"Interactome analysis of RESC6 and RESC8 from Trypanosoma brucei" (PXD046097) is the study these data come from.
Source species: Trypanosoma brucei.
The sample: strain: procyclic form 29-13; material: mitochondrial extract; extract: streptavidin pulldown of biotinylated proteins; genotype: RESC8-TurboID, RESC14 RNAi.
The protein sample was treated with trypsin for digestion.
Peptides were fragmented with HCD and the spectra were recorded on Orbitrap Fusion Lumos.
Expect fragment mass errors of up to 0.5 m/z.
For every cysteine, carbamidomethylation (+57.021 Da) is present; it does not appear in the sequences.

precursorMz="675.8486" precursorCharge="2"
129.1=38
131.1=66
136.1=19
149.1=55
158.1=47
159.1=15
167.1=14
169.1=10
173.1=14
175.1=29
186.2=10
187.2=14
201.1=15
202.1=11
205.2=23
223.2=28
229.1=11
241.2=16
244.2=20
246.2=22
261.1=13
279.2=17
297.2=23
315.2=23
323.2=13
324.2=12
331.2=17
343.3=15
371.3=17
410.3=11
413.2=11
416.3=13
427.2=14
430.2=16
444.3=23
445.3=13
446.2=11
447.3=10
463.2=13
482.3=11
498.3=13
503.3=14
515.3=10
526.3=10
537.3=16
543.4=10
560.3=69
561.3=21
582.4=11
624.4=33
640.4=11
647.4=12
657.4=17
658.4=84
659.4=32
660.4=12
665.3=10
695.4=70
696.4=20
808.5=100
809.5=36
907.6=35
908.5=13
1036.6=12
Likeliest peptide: LSNEVIASSSSTR
Confidence in the match: 99%
PTMs: none
Molecular formula: C54H95N17O23
Calculated mass: 1349.6787 Da
Precursor error: +2.9 ppm
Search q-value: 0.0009
Neutral mass: 1349.683 Da
Ions assigned:
- y1 +R, 175.1
- y5, 537.3
- y6 +S, 624.4
- y7 +A, 695.4
- y8 +I, 808.5
- y9 +V, 907.6
- y10 +E, 1036.6
- b2 +LS, 201.1
- b3 +N, 315.2
- b4 +E, 444.3
- b5 +V, 543.4
- y1-NH3, 158.1
- b3-H2O, 297.2
- b4-NH3, 427.2
- b5-NH3, 526.3
- a4, 416.3
- a5, 515.3
- y7 13C, 696.4
- y8 13C, 809.5
- y9 13C, 908.5